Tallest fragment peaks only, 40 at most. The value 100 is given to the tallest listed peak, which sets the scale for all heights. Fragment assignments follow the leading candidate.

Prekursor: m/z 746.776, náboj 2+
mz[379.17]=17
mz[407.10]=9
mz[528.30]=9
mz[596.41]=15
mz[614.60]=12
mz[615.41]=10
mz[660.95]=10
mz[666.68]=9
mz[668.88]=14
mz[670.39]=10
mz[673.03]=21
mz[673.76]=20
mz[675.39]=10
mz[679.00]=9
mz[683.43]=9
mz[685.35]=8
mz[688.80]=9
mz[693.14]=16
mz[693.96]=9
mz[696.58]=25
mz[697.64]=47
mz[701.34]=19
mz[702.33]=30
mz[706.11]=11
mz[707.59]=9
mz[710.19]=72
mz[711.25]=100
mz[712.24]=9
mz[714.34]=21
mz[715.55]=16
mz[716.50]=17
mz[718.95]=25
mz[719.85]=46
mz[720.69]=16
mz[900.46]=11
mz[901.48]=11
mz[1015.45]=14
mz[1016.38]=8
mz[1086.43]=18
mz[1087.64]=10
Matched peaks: [(528.30, "y4"), (714.34, "y6 +DA"), (900.46, "y8 +GE"), (1015.45, "y9 +D"), (1086.43, "y10 +A"), (407.10, "b2 +YY[Phospho]"), (379.17, "a2"), (1016.38, "y9 isotope")]
Call: YY[Phospho]ADGEDAYAM[Oxidation]K 85%; or Y[Phospho]YADGEDAYAM[Oxidation]K 5%
The peaks do not settle the modification site.
PTMs: phosphorylation on Y2 and oxidation on M11
Elemental formula: C62H86N13O26PS
Calculated mass: 1491.5265 Da
Bond coverage: 5 of 11
Measured neutral mass: 1491.537 Da
Stretches of unproven order: Y1-Y2, G5-E6, D7-A8, Y9-K12

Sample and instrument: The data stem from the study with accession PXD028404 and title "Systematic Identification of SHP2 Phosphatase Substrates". The sample was taken from Homo sapiens. The peptides come from proteins digested with trypsin. Fragmentation by CID; spectra measured on LTQ Orbitrap Velos. Low-resolution MS/MS; allow 0.5 m/z on fragment masses.